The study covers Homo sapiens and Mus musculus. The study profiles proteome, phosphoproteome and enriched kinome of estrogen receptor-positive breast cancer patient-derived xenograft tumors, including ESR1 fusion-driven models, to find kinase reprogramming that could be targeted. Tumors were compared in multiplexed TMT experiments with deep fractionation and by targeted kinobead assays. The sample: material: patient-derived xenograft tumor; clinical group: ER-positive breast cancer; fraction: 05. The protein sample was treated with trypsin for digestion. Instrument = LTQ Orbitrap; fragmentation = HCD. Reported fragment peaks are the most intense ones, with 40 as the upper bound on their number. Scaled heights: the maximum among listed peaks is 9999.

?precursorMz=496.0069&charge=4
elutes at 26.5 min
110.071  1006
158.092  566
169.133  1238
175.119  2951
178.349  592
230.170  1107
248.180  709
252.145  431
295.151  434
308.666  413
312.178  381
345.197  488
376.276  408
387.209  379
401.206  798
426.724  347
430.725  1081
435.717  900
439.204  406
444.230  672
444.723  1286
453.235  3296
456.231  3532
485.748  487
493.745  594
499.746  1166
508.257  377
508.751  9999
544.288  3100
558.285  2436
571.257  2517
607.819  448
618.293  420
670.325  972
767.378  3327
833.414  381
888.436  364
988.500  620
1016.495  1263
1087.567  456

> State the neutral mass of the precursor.
Multiplying (m/z − 1.00728) by 4 gives a neutral mass of 1979.998 Da.

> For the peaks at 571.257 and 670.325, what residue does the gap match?
gap=99.068; residue=valine (V); residue mass=99.068

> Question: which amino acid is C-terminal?
Arginine, written R.

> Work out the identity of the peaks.
| m/z | ion |
|---|---|
| 175.119 | y1 +R |
| 312.178 | y2 +H |
| 456.231 | y4 +GS |
| 571.257 | y5 +D |
| 670.325 | y6 +V |
| 767.378 | y7 +P |
| 345.197 | b1 +[TMT6plex]-D |
| 308.666 | b3++ +RD |
| 401.206 | b5++ +GQ |
| 888.436 | b6 +S |
| 444.723 | b6++ |
| 1016.495 | b7 +Q |
| 508.751 | b7++ |
| 558.285 | b8++ +V |
| 607.819 | b9++ +V |
| 158.092 | y1-NH3 |
| 295.151 | y2-NH3 |
| 439.204 | y4-NH3 |
| 435.717 | b6-H2O++ |
| 499.746 | b7-H2O++ |
| 988.500 | a7 |
| 110.071 | H immonium |
| 230.170 | cleaved tag |

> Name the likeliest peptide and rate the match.
[TMT6plex]-DRDGQSQVVPVDGSHR
Confidence in the match: firm, 99%